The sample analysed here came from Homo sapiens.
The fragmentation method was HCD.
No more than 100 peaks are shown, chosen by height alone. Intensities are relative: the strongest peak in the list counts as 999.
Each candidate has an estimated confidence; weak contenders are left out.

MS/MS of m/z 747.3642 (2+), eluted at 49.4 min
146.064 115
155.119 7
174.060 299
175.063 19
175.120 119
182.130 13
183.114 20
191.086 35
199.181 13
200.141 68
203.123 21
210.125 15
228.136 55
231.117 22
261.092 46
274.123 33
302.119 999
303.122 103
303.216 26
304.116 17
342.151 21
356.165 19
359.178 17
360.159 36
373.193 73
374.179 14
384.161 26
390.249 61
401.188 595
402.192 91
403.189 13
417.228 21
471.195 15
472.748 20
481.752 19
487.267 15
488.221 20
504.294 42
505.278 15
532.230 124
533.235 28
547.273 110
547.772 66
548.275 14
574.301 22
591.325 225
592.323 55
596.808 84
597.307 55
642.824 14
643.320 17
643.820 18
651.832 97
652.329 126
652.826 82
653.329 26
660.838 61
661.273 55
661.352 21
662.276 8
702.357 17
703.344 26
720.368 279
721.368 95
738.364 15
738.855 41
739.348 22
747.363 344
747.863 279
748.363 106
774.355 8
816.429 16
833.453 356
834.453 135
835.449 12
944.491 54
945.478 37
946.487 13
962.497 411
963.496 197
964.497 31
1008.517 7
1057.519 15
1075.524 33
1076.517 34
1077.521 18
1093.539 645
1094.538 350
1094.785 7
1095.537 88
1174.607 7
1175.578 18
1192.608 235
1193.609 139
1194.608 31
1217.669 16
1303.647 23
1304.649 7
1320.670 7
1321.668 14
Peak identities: 175.120 is y1 +R | 303.216 is y2 +K | 390.249 is y3 +S | 504.294 is y4 +N | 591.325 is y5 +S | 720.368 is y6 +E | 833.453 is y7 +L | 417.228 is y7²⁺ | 962.497 is y8 +E | 481.752 is y8²⁺ | 1093.539 is y9 +M | 547.273 is y9²⁺ | 1192.608 is y10 +V | 596.808 is y10²⁺ | 1320.670 is y11 +Q | 660.838 is y11²⁺ | 174.060 is b1 +[+42.0106]-M | 302.119 is b2 +Q | 401.188 is b3 +V | 532.230 is b4 +M | 661.273 is b5 +E | 774.355 is b6 +L | 487.267 is y4-NH3 | 574.301 is y5-NH3 | 702.357 is y6-H2O | 703.344 is y6-NH3 | 816.429 is y7-NH3 | 944.491 is y8-H2O | 945.478 is y8-NH3 | 472.748 is y8-H2O²⁺ | 1075.524 is y9-H2O | 1076.517 is y9-NH3 | 1174.607 is y10-H2O | 1175.578 is y10-NH3 | 1303.647 is y11-NH3 | 651.832 is y11-H2O²⁺ | 652.329 is y11-NH3²⁺ | 384.161 is b3-NH3 | 146.064 is a1 | 274.123 is a2 | 373.193 is a3 | 738.364 is p-H2O²⁺ | 738.855 is p-NH3²⁺ | 747.363 is p²⁺ | 200.141 is internal-QV-CO | 203.123 is internal-VM-CO | 228.136 is internal-QV | 231.117 is internal-VM | 261.092 is internal-ME | 342.151 is internal-VME-H2O | 356.165 is internal-MEL-H2O | 359.178 is internal-QVM | 360.159 is internal-VME | 374.179 is internal-MEL | 488.221 is internal-QVME | 175.063 is b1 M+1 | 303.122 is b2 M+1 | 402.192 is b3 M+1 | 533.235 is b4 M+1 | 547.772 is y9²⁺ M+1 | 548.275 is y9²⁺ M+2 | 592.323 is y5 M+1 | 597.307 is y10²⁺ M+1 | 652.826 is y11-NH3²⁺ M+1 | 653.329 is y11-NH3²⁺ M+2 | 662.276 is b5 M+1 | 721.368 is y6 M+1 | 747.863 is p²⁺ M+1 | 748.363 is p²⁺ M+2 | 834.453 is y7 M+1 | 835.449 is y7 M+2 | 946.487 is y8-NH3 M+1 | 963.496 is y8 M+1 | 964.497 is y8 M+2 | 1077.521 is y9-NH3 M+1 | 1094.538 is y9 M+1 | 1095.537 is y9 M+2 | 1193.609 is y10 M+1 | 1194.608 is y10 M+2 | 1304.649 is y11-NH3 M+1
Possible sequences:
* [+42.0106]-MQVMELESNSKR | 0.99
Modifications: acetylation on the N-terminus
Molecular formula: C60H104N18O22S2
Calculated mass: 1492.7014 Da
Precursor mass error: +8.3 ppm
Backbone bonds with an ion: 11 of 11
Organism: Homo sapiens
Residues whose order the peaks leave open: none